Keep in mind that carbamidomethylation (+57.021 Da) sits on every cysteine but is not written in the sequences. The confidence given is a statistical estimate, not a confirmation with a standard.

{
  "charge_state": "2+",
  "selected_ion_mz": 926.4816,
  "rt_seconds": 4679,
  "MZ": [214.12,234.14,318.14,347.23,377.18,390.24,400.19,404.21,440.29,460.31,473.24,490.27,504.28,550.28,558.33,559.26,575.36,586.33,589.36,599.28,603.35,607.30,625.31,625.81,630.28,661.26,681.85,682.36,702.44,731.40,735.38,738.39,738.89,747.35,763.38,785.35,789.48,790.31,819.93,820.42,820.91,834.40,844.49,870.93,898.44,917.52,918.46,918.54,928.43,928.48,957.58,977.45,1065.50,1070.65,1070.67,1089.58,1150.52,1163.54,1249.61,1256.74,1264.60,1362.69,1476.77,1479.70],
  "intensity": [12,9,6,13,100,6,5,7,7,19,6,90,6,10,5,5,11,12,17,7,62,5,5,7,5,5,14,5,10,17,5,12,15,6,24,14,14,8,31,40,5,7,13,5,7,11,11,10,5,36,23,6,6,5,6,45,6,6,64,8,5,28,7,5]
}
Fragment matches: b2 at 214.12, y2 at 234.14, y3 at 347.23, b3 at 377.18, int. YLL at 390.24, y4 at 460.31, b4-NH3 at 473.24, b4 at 490.27, a5 at 575.36, b5-NH3 at 586.33, y5 at 589.36, b5 at 603.35, y11++ at 625.31, y11++ isotope at 625.81, y12++ at 681.85, y6 at 702.44, y13++ at 738.39, y13++ isotope at 738.89, b6 at 763.38, y7 at 789.48, y14++ at 819.93, y14++ isotope at 820.42, y8 at 917.52, y10 at 1089.58, b10 at 1150.52, y11 at 1249.61, y12 at 1362.69
What it could be:
- NVYLLCGDQSLELLSK - 0.99
Bonds covered: 12 of 15
Precursor neutral mass: 1850.949 Da

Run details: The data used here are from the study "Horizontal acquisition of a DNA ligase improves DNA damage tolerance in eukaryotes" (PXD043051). In terms of species, the sample is from Adineta vaga. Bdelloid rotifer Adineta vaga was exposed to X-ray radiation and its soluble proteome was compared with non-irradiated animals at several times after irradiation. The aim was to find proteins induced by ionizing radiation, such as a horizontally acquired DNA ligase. Conditions of this sample: material: whole animal soluble protein extract. The digest was prepared with trypsin. Spectra were acquired on timsTOF Pro.